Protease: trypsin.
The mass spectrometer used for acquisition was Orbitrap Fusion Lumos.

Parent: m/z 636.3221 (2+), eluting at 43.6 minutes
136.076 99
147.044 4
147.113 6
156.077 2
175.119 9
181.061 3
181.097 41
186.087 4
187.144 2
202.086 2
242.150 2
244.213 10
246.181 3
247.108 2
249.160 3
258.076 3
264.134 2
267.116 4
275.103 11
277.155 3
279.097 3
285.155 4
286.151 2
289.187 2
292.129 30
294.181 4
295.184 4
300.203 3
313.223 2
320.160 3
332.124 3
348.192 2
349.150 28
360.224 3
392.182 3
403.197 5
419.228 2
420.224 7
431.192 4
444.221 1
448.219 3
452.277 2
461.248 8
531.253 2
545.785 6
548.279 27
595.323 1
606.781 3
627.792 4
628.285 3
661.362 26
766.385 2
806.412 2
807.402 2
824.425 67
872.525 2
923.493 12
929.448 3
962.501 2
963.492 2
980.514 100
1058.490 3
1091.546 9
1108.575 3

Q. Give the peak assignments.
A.
m/z 136.076: immonium Y
m/z 175.119: y1
m/z 186.087: int(QG)
m/z 249.160: int(YL-CO)
m/z 264.134: a2
m/z 275.103: b2-NH3
m/z 277.155: int(YL)
m/z 285.155: int(QGV)
m/z 286.151: y2-NH3
m/z 292.129: b2
m/z 320.160: int(GVY)
m/z 332.124: b3-NH3
m/z 349.150: b3
m/z 420.224: a4
m/z 431.192: b4-NH3
m/z 444.221: y4-NH3
m/z 448.219: b4
m/z 461.248: y4
m/z 531.253: y5-NH3
m/z 545.785: y10-H2O(2+)
m/z 548.279: y5
m/z 661.362: y6
m/z 806.412: y7-H2O
m/z 807.402: y7-NH3
m/z 824.425: y7
m/z 923.493: y8
m/z 962.501: y9-H2O
m/z 963.492: y9-NH3
m/z 980.514: y9
m/z 1091.546: y10-NH3
m/z 1108.575: y10

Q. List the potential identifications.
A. YQGVYLSGTQR
Posterior probability: 99%